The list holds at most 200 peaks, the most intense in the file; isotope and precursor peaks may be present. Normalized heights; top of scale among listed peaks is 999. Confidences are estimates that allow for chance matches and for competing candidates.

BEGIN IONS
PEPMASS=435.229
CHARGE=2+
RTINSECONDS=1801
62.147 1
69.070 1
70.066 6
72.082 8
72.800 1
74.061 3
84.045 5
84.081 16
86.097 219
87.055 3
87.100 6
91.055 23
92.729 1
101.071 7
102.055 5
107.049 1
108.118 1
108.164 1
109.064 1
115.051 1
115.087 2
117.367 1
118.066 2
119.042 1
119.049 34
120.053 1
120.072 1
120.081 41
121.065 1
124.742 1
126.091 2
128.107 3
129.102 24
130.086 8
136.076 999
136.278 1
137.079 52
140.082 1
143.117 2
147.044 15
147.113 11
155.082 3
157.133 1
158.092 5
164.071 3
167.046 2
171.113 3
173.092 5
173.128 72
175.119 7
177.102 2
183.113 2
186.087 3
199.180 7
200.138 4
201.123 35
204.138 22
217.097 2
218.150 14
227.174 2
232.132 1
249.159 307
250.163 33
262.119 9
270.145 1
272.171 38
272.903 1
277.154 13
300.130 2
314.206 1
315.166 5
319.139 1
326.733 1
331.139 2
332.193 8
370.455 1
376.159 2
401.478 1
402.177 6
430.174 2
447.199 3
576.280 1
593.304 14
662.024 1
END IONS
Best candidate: YLGGFNAK (90%)
Modified residues: none
Molecular formula: C41H60N10O11
Matched intensity: 85%
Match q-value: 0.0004
From protein: Enolase (eno, A0A0B6AWN1)
Location: 133-140
Species: Priestia megaterium
Peak annotations: y1 147.113, y2 218.150, y3 332.193, y6 593.304, b2 277.154, y1-H2O 129.102, y1-NH3 130.086, y2-H2O 200.138, y2-NH3 201.123, y3-NH3 315.166, y6-NH3 576.280, a2 249.159, internal GG 115.051, internal LG-CO 143.117, internal NA-CO 158.092, internal LG 171.113, internal NA 186.087, internal FN 262.119, internal GFN 319.139, internal GGFN 376.159, Imm-K-NH3 84.081, Imm-L/I 86.097, Imm-N 87.055, Imm-F 120.081, Imm-Y 136.076, Imm-L/I isotope 87.100, Imm-Y isotope 137.079, a2 isotope 250.163

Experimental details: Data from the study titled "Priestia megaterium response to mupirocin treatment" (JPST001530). Derived from Priestia megaterium NBRC 15308 = ATCC 14581. Digestion was done with trypsin. Instrument | Q Exactive.